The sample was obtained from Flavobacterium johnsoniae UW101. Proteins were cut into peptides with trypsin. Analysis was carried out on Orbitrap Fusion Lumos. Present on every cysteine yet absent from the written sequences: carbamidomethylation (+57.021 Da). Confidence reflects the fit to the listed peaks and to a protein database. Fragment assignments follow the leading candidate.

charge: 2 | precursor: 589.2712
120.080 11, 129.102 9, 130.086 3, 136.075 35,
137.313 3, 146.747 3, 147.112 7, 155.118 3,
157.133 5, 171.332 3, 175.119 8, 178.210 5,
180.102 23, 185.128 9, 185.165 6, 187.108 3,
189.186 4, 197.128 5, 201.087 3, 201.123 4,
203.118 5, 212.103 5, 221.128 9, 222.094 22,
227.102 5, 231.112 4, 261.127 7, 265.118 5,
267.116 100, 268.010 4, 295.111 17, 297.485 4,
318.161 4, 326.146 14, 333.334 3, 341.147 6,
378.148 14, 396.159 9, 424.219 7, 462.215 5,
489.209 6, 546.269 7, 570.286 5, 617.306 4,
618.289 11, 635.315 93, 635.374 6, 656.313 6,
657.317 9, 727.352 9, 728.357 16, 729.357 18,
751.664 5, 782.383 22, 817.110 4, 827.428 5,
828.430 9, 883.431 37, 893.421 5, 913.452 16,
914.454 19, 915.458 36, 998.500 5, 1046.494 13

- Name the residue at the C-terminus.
  Lysine, K.

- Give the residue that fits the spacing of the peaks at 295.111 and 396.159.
  Subtraction gives 101.048, which matches the residue mass of threonine (T) (101.048).

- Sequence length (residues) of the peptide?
  Number of residues: 9.

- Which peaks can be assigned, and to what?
  267.116 is a2 | 635.315 is y5 | 883.431 is y7 | 136.075 is imm(Y) | 782.383 is y6 | 295.111 is b2 | 326.146 is PNN internal | 378.148 is b3-H2O | 1046.494 is y8 | 618.289 is y5-NH3 | 120.080 is imm(F) | 396.159 is b3 | 129.102 is y1-H2O | 147.112 is y1 | 424.219 is y3 | 489.209 is PNNY internal | 265.118 is YT internal | 212.103 is PN internal | 318.161 is y5++ | 130.086 is y1-NH3

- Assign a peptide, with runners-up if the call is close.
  {"MYTFPNNYK": "confident"}

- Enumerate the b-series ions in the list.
  b2 and b3.

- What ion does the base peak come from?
  Assignment for m/z 267.116: a2, i.e. the first 2 residues (MY), charge 1+, minus CO.